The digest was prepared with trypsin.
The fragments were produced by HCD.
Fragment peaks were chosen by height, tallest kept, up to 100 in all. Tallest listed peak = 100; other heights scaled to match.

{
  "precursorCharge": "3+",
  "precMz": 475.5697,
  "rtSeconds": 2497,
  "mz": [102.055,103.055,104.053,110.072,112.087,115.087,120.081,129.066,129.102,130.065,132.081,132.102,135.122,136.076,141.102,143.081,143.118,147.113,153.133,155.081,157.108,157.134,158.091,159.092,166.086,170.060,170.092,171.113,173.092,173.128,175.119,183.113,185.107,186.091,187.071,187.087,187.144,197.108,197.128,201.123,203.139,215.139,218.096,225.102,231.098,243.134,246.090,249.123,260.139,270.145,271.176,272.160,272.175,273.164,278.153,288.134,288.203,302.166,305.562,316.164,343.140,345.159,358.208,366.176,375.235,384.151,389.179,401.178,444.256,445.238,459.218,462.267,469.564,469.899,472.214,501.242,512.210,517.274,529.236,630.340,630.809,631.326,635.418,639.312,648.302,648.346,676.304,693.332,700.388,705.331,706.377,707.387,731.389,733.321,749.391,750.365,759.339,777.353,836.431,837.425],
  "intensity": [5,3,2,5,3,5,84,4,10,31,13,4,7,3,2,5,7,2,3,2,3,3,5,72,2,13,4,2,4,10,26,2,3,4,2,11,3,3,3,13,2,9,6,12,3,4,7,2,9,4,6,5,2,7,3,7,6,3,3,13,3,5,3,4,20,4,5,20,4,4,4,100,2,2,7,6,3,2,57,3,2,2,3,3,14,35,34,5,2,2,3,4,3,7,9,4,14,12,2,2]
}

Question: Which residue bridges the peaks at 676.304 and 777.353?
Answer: The residue mass of threonine (T) is 101.048, which matches the gap of 101.049.

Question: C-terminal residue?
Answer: Arginine (R)

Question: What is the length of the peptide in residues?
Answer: A total of 12 residues.

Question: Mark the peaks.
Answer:
102.055: imm E
112.087: imm R-NH3
120.081: imm F
129.066: AG internal
157.108: y1-H2O
158.091: y1-NH3
159.092: imm W
173.128: SL-CO internal
175.119: y1
183.113: SL-H2O internal
187.071: DA internal
201.123: SL internal
249.123: FT internal
260.139: TW-CO internal
271.176: y2-NH3
288.134: TW internal
288.203: y2
316.164: y5-NH3++
358.208: y3-NH3
375.235: y3
384.151: b3-NH3
389.179: b7++
401.178: b3
444.256: y4-H2O
445.238: y4-NH3
462.267: y4
469.564: parent-H2O+++
469.899: parent-H2O+++ isotope
472.214: b4
501.242: a5
512.210: b5-NH3
529.236: b5
630.340: y5-H2O
648.346: y5
676.304: b6
731.389: y6-H2O
749.391: y6
759.339: b7-H2O
777.353: b7

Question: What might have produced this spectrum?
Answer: REDAGFTWSSLR [firm, 99%]